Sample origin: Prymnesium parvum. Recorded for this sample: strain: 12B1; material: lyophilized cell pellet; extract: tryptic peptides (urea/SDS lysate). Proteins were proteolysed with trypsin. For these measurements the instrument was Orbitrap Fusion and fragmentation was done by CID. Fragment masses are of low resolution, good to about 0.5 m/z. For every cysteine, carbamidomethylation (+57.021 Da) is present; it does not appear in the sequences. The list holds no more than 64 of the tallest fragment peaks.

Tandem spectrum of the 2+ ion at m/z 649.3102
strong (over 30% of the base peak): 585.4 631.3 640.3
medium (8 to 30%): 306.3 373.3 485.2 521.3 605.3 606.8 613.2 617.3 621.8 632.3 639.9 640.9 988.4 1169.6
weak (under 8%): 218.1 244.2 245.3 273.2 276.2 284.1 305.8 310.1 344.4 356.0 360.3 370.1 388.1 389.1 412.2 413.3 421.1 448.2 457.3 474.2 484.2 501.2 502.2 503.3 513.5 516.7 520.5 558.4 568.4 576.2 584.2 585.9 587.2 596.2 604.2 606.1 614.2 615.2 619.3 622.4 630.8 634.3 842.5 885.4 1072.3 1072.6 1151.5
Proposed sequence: KPGSSGGAAGSMYK [0.98]
PTMs: none
Molecular formula: C54H88N16O19S
Precursor mass error: -5.7 ppm
Backbone bonds with an ion: 5 of 13
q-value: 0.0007
Protein: Large ribosomal subunit protein uL3m (AB1Y20_002191, A0AB34JAA3)
Residues: 136-149
Annotation: [(585.4, "y_5"), (640.3, "precursor-H2O++"), (988.4, "b_12"), (1169.6, "y_13"), (1072.6, "y_12"), (457.3, "b_5")]